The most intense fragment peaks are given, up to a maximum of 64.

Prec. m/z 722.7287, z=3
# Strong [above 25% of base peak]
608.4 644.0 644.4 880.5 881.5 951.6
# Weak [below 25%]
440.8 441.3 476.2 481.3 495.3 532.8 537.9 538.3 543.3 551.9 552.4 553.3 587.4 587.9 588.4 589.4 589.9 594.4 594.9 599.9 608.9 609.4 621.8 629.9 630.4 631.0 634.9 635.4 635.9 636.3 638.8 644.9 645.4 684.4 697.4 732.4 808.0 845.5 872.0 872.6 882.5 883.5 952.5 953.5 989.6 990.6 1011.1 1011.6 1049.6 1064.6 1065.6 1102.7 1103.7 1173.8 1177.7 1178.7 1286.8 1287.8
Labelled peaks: 684.4 = y5, 880.5 = y7, 440.8 = y7^2, 951.6 = y8, 1064.6 = y9, 1177.7 = y10, 589.4 = y10^2, 989.6 = b11, 495.3 = b11^2, 1102.7 = b12, 551.9 = b12^2, 608.4 = b13^2, 1286.8 = b14, 644.0 = b14^2, 872.0 = b18^2, 881.5 = y7+i, 952.5 = y8+i, 990.6 = b11+i, 1065.6 = y9+i, 1103.7 = b12+i, 1178.7 = y10+i, 1287.8 = b14+i
Proposed peptides:
1) LGVAHGVANGILLAPVMEYNK 0.90
Mods: none
Molecular formula: C98H160N26O27S
Mass error: -1.1 ppm
Explained intensity: 56%
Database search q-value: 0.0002
Residues whose order the peaks leave open: L1-I11, P15-V16, M17-E18, Y19-K21

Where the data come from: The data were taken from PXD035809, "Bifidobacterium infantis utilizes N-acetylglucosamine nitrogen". Species in the dataset: Bifidobacterium longum subsp. infantis and Bifidobacterium longum subsp. infantis ATCC 15697 = JCM 1222 = DSM 20088. Mid-exponential cell pellets, PBS-washed, lysed in SDS and sonicated; S-Trap reduction, alkylation and trypsin digestion; ZipTip C18 cleanup; Easy-nLC 1000 nanoLC on Orbitrap Fusion, label-free, PEAKS search with 15N as a variable modification. Conditions of this sample: strain: ATCC 15697 (UMA 272); material: cells; medium: modified MRS with L-cysteine 0.03% only; time: mid-exponential phase. Protein digestion was performed with trypsin. Spectra were acquired on Orbitrap Fusion. Fragment tolerance: 0.5 m/z.